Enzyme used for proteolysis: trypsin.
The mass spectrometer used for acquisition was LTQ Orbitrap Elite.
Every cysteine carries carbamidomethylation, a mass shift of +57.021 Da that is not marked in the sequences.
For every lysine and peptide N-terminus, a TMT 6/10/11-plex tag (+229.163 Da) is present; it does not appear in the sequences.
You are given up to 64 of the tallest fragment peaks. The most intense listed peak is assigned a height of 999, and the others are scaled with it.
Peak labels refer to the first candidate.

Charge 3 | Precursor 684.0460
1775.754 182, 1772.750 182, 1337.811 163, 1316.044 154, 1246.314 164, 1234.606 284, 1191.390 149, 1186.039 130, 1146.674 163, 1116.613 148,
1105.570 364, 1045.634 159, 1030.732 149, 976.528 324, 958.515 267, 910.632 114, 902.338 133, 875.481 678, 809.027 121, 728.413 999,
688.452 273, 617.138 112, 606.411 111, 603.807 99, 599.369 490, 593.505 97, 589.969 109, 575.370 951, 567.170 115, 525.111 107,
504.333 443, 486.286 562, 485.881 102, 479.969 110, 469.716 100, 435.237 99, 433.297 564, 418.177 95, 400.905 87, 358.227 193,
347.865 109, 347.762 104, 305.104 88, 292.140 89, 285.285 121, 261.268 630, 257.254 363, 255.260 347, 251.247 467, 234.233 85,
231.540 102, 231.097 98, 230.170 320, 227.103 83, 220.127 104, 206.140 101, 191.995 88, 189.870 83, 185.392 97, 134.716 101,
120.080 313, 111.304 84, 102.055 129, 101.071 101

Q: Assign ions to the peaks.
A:
433.297 → y2
504.333 → y3
575.370 → y4
688.452 → y5
358.227 → b1
486.286 → b2
599.369 → b3
728.413 → b4
875.481 → b5
976.528 → b6
1105.570 → b7
1234.606 → b8
958.515 → b6-H2O
231.097 → internal-TE
101.071 → Q immonium
102.055 → E immonium
120.080 → F immonium
230.170 → whole tag

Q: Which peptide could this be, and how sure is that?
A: QQIEFTEEQIAAGK
Est. probability: 99%

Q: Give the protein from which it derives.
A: Transgelin (MGAL_10B015749, A0A8B6CXE7), residues 131 to 144.

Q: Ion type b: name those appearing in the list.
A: b1, b2, b3, b4, b5, b6, b7 and b8.

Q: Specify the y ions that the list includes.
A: y2, y3, y4 and y5.

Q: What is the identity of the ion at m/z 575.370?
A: The peak at m/z 575.370 is y4: the last 4 residues (AAGK), charge 1+.